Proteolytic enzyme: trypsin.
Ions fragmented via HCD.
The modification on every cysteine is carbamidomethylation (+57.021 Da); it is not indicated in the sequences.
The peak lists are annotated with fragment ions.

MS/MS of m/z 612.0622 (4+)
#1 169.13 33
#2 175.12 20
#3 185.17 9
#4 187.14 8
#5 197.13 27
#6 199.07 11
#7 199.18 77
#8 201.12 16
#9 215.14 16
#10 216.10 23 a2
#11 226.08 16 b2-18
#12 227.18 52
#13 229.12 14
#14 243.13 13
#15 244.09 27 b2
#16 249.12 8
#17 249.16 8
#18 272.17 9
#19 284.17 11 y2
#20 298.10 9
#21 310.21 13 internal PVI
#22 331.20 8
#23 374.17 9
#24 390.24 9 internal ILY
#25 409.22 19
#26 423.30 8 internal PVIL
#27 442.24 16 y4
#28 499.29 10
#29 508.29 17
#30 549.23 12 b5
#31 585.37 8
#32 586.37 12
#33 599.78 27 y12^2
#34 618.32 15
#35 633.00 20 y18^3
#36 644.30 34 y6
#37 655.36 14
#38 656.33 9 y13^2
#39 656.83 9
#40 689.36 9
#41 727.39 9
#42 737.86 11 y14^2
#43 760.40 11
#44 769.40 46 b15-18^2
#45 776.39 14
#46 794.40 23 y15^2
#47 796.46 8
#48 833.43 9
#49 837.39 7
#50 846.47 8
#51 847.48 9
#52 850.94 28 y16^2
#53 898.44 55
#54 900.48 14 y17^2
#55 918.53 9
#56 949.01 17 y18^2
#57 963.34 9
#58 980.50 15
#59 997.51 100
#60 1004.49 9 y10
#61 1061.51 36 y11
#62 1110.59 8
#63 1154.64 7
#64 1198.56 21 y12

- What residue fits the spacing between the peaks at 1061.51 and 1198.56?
  Spacing 137.05 -> histidine (H), residue mass 137.06.

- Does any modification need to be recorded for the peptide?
  No reportable modification.

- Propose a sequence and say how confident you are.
  NETGFPVILYIHGGGFVSDSAHK
Estimated probability: 99%
Close rivals: none found

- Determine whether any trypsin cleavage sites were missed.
  There are none.